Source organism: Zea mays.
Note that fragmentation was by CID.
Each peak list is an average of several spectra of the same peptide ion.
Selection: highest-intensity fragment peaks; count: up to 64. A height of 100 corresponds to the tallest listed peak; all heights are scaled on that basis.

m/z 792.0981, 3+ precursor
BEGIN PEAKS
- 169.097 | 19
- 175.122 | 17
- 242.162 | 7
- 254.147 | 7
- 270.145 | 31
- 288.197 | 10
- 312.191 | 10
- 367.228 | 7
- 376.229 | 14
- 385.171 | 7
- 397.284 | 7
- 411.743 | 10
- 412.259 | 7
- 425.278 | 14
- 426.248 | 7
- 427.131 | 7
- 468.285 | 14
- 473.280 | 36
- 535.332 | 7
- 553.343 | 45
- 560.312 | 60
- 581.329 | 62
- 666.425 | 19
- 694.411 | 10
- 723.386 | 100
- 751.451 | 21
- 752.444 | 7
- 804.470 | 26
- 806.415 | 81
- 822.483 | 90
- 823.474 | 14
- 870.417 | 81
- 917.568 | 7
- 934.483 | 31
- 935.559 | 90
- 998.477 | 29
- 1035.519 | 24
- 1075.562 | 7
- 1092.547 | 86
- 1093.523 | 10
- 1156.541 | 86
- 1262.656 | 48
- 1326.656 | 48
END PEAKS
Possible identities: {"PATPTIIGALLGLGTQM[Oxidation]YSNALR": 0.99}
Modified residues: oxidation on M17
Formula: C105H176N28O32S
Theoretical neutral mass: 2373.2726 Da
Matched intensity: 92%
Backbone bonds with an ion: 16 of 22
Stretches of unproven order: P1-A2, P4-I6, G12-L13, G14-T15, N20-A21
Assigned peaks:
m/z 723.386: y6
m/z 822.483: b9
m/z 935.559: b10
m/z 1092.547: y10-CH4SO
m/z 1156.541: y10
m/z 806.415: y7-CH4SO
m/z 870.417: y7
m/z 581.329: b6
m/z 560.312: y5
m/z 1262.656: y12-CH4SO
m/z 1326.656: y12
m/z 553.343: a6
m/z 473.280: y4
m/z 270.145: b3
m/z 934.483: y8-CH4SO
m/z 998.477: y8
m/z 804.470: b9-H2O
m/z 1035.519: y9-CH4SO
m/z 751.451: b8
m/z 169.097: b2
m/z 666.425: a7
m/z 175.122: y1
m/z 425.278: internal PTII
m/z 823.474: b9+i
m/z 288.197: y2
m/z 312.191: internal PTI
m/z 694.411: b7
m/z 397.284: internal LLGL
m/z 752.444: b8+i
m/z 917.568: b10-H2O